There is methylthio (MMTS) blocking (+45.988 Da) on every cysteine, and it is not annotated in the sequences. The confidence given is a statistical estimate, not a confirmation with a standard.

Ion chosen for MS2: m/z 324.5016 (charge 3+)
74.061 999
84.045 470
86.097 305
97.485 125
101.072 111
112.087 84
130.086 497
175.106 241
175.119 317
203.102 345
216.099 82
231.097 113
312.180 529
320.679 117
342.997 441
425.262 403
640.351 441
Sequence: TTESQLHR
Match confidence: 99%
Alternative assignments: none found
Calculated monoisotopic mass: 970.4832 Da | Mass error: -0.2 ppm | Explained intensity: 81% | Precursor neutral mass: 970.483 Da | Stretches of unproven order: S4-Q5
Explained peaks:
74.061 → a1
84.045 → E-H2O immonium
86.097 → L/I immonium
101.072 → Q immonium
112.087 → R-NH3 immonium
175.106 → a2
175.119 → y1
203.102 → b2
216.099 → internal SQ
231.097 → internal TE
312.180 → y2
320.679 → y5(2+)
425.262 → y3
640.351 → y5

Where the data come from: organism=Saccharomyces cerevisiae. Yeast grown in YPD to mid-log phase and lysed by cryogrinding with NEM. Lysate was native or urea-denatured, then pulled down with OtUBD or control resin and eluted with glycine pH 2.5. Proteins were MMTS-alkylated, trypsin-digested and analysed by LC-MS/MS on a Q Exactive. The sample: material: whole cell lysate, affinity pulldown eluate; medium: YPD; time: mid-exponential phase. The proteins underwent trypsin digestion. MS/MS acquired on Q Exactive.